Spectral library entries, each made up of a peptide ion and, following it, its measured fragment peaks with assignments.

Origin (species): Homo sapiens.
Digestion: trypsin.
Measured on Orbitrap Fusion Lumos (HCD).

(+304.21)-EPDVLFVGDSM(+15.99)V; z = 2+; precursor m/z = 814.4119
120.081 / 379 (immonium F)
154.049 / 60
178.404 / 145
178.410 / 674
183.149 / 92
201.123 / 138 (y2-CH4SO)
217.064 / 59 (internal SM(+15.99)-H2O)
219.149 / 65
230.170 / 69
235.074 / 193 (internal SM(+15.99))
242.077 / 65 (internal GDS-H2O)
260.087 / 50 (internal GDS)
265.121 / 213 (y2)
297.119 / 52
300.177 / 82
305.214 / 75 (whole tag)
323.225 / 67
352.153 / 117 (y3)
373.206 / 74
389.112 / 134
406.262 / 53 (a1)
407.123 / 57 (internal GDSM(+15.99))
429.748 / 179
434.257 / 537 (b1)
442.192 / 85
451.320 / 269
460.203 / 67 (y5-CH4SO)
503.282 / 68
506.191 / 59 (y5-H2O)
548.300 / 64
564.404 / 133
646.337 / 475 (b3)
717.410 / 60 (a4)
745.405 / 776 (b4)
830.496 / 72 (a5)
858.489 / 999 (b5)
977.562 / 91 (a6)
1005.557 / 617 (b6)
1104.625 / 168 (b7)
1276.673 / 58 (b9)
Confidence in the match: high, 99%

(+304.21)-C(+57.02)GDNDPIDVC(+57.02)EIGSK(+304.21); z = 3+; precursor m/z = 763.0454
178.406 / 231
178.413 / 67
183.149 / 85
187.107 / 46
230.170 / 46
262.085 / 62 (internal C(+57.02)E-CO)
290.080 / 168 (internal C(+57.02)E)
305.214 / 52 (whole tag)
326.171 / 453 (internal DPI)
375.133 / 31 (internal DVC(+57.02))
389.149 / 37 (internal VC(+57.02)E)
403.164 / 34 (internal C(+57.02)EI)
425.173 / 27
433.685 / 106
441.198 / 41 (internal DPID)
451.320 / 251 (y1)
465.245 / 99 (b1)
473.699 / 92
482.212 / 275
522.268 / 31 (b2)
538.352 / 243 (y2)
577.363 / 59 (y3-H2O)
587.262 / 30
587.757 / 53
595.374 / 830 (y3)
634.373 / 32
637.294 / 99 (b3)
708.457 / 216 (y4)
751.336 / 103 (b4)
837.500 / 86 (y5)
848.353 / 46 (b5-H2O)
849.341 / 67 (b5-NH3)
866.363 / 999 (b5)
963.417 / 38 (b6)
997.530 / 104 (y6)
1048.506 / 32 (a7)
1076.499 / 149 (b7)
1191.526 / 284 (b8)
1290.595 / 82 (b9)
1365.801 / 30
Confidence in the match: high, 99%